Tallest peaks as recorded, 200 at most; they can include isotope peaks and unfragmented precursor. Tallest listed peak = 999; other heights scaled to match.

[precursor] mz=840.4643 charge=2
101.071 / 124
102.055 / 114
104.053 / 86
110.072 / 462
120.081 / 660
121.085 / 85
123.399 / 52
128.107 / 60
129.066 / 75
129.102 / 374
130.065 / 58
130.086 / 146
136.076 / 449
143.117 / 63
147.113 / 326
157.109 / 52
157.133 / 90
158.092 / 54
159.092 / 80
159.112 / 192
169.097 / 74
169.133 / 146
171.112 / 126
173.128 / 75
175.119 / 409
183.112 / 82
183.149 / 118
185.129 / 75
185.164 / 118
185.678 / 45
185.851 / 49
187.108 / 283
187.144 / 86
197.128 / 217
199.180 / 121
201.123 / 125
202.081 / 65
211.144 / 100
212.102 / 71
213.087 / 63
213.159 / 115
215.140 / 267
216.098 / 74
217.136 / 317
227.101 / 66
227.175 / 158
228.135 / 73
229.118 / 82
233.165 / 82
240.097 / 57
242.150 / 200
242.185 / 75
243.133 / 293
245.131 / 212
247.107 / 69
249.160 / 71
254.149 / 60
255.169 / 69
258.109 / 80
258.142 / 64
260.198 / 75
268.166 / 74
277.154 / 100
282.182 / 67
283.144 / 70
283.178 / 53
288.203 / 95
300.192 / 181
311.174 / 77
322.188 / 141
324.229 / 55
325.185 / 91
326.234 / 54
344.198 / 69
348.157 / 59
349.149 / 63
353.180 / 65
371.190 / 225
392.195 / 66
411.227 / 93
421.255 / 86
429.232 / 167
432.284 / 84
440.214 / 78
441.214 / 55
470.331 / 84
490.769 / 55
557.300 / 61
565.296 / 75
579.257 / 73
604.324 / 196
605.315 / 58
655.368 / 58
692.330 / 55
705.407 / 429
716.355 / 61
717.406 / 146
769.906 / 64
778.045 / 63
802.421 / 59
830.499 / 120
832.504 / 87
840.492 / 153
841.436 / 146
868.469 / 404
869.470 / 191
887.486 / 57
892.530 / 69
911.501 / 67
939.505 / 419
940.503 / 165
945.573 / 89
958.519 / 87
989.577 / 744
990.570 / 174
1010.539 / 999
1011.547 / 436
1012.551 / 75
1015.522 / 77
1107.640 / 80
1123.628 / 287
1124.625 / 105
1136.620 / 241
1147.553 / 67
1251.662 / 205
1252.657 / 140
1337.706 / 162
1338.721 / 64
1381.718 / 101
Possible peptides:
1. SVLEQIAAYGQVVFR (99%)
Elemental formula: C77H122N20O22
Calculated mass: 1678.9043 Da
Mass error: +5.8 ppm
Protein match: Gamma-tubulin complex component 5 (TUBGCP5, Q96RT8)
Species: Homo sapiens
Assigned peaks: 101.071 is immonium Q; 102.055 is immonium E; 120.081 is immonium F; 121.085 is immonium F iso1; 136.076 is immonium Y; 157.109 is y1-H2O; 158.092 is y1-NH3; 159.112 is a2; 169.097 is b2-H2O; 175.119 is y1; 187.108 is b2; 282.182 is b3-H2O; 300.192 is b3; 322.188 is y2; 349.149 is int. YGQ; 353.180 is int. LEQ-H2O; 371.190 is int. LEQ; 411.227 is b4-H2O; 421.255 is y3; 429.232 is b4; 705.407 is y6; 868.469 is y7; 869.470 is y7 iso1; 939.505 is y8; 940.503 is y8 iso1; 1010.539 is y9; 1011.547 is y9 iso1; 1012.551 is y9 iso2; 1123.628 is y10; 1124.625 is y10 iso1

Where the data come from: Organism(s): Homo sapiens. Protease: trypsin. Recorded with HCD fragmentation (instrument: Q Exactive Plus).